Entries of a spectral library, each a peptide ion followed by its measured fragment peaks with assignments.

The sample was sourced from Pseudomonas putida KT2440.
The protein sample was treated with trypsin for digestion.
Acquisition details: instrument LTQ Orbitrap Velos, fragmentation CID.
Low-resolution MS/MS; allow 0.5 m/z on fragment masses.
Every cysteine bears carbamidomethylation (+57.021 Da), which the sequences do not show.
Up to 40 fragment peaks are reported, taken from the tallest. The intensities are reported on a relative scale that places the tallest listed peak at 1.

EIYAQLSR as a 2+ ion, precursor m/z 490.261
262.1; 0.69 [y_2]
360.4; 0.28
361.4; 0.21
363.1; 0.34
369.3; 0.31 [y_6(2+)]
373.4; 0.34
375.2; 0.83 [y_3]
376.3; 0.33
388.4; 0.33
401.1; 0.24
402.0; 0.62
403.0; 0.69
416.2; 0.39
419.2; 0.24
421.3; 0.26
427.0; 0.26
430.2; 0.25
431.2; 0.46
433.2; 0.22
437.1; 0.24
444.3; 0.35
445.2; 0.21
446.1; 0.31
448.0; 0.28
453.6; 0.33
454.3; 0.97
455.2; 0.43
456.4; 0.29
459.1; 0.64
460.2; 0.31
461.3; 0.35
462.5; 0.24
467.8; 0.32
503.2; 1.00 [y_4]
574.3; 0.48 [y_5]
631.2; 0.24
700.3; 0.52 [b_6-H2O]
718.4; 0.37 [b_6]
734.4; 0.22
737.4; 0.28 [y_6]
Confidence in the match: secure, 99%

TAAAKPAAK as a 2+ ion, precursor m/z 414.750
129.1; 0.05 [y_1-H2O]
145.1; 0.19 [a_2]
147.0; 0.02 [y_1]
173.0; 0.21 [b_2]
199.1; 0.03
226.1; 0.03 [b_3-H2O]
244.1; 0.08 [b_3]
270.2; 0.02
287.3; 0.03
293.4; 0.03
301.3; 0.03
302.2; 0.08
315.2; 0.04 [b_4]
327.0; 0.16
328.9; 1.00 [y_7(2+)]
341.2; 0.02
345.0; 0.03
361.0; 0.03
364.2; 0.22 [y_8(2+)]
364.9; 0.10
368.2; 0.04
369.2; 0.02
377.9; 0.04
378.9; 0.12
386.3; 0.21 [y_4]
387.3; 0.03 [y_4+i]
388.3; 0.03
496.2; 0.03 [y_5-H2O]
510.3; 0.05
514.2; 0.19 [y_5]
515.2; 0.04 [y_5+i]
567.2; 0.04
585.3; 0.28 [y_6]
586.3; 0.07 [y_6+i]
638.4; 0.06
656.3; 0.55 [y_7]
657.4; 0.18 [y_7+i]
682.3; 0.08 [b_8]
683.4; 0.02 [b_8+i]
727.4; 0.03 [y_8]
Confidence in the match: secure, 99%

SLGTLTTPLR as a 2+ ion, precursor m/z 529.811
173.1; 0.22 [a_2]
185.2; 0.17
201.0; 0.24 [b_2]
275.1; 0.18
367.4; 0.19
385.2; 0.22 [y_3]
398.3; 0.20
399.2; 0.19
412.3; 0.25
421.0; 0.23
433.3; 0.18
436.3; 0.38
454.1; 0.19
455.2; 0.19
456.3; 0.20
457.4; 0.20
469.2; 0.20
472.1; 0.28 [b_5]
475.4; 0.16
476.3; 0.17
477.2; 0.23
485.0; 0.30
486.2; 0.56 [y_4]
487.2; 0.19 [y_4+i]
488.4; 0.30
493.3; 0.37
494.1; 0.74
495.0; 0.35
499.0; 0.23
502.4; 0.20
511.8; 0.18
587.3; 1.00 [y_5]
588.4; 0.22 [y_5+i]
658.3; 0.24
700.2; 0.43 [y_6]
745.4; 0.30
858.5; 0.39 [y_8]
859.3; 0.16 [y_8+i]
874.3; 0.53
875.4; 0.15
Confidence in the match: secure, 99%